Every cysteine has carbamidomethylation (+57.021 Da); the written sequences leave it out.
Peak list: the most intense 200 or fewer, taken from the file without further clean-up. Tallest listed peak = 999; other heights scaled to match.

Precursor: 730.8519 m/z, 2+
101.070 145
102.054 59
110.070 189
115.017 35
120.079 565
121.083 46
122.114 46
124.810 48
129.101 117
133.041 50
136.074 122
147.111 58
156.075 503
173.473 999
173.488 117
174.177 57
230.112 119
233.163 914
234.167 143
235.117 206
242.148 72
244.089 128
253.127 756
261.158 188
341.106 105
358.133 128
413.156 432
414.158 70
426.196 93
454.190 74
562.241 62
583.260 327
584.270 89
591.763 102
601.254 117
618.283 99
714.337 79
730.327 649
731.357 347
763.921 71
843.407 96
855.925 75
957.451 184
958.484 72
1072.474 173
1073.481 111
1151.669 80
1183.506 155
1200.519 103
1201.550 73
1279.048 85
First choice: FIQDNIFGICPH
Reliability: 99%
Modifications: only the fixed ones
Molecular formula: C67H97N17O18S
Precursor error: -1.8 ppm
Matched intensity: 61%
Order not shown by the fragments: F1-I2, I6-F7, G8-I9
Explained peaks: [(101.070, "Imm-Q"), (110.070, "Imm-H"), (120.079, "Imm-F"), (121.083, "Imm-F 13C"), (133.041, "Imm-C(cam)"), (156.075, "y1"), (233.163, "a2"), (234.167, "a2 13C"), (235.117, "y2-H2O"), (242.148, "int(IQ)"), (244.089, "int(QD)"), (253.127, "y2"), (261.158, "b2"), (358.133, "int(QDN)"), (413.156, "y3"), (414.158, "y3 13C"), (583.260, "y5"), (591.763, "y10-H2O^2"), (601.254, "b5-NH3"), (618.283, "b5"), (714.337, "b6-NH3"), (843.407, "y7"), (957.451, "y8"), (1072.474, "y9"), (1073.481, "y9 13C"), (1183.506, "y10-NH3")]

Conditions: This sample is of Labeo rohita origin. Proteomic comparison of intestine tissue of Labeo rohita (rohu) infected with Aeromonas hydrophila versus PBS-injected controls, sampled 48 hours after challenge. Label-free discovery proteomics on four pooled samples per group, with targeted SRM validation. Experimental condition: material: intestine tissue; treatment: vehicle (PBS injection); time: 48 hours post infection. The sample was digested using trypsin. Measured on Orbitrap Fusion (HCD).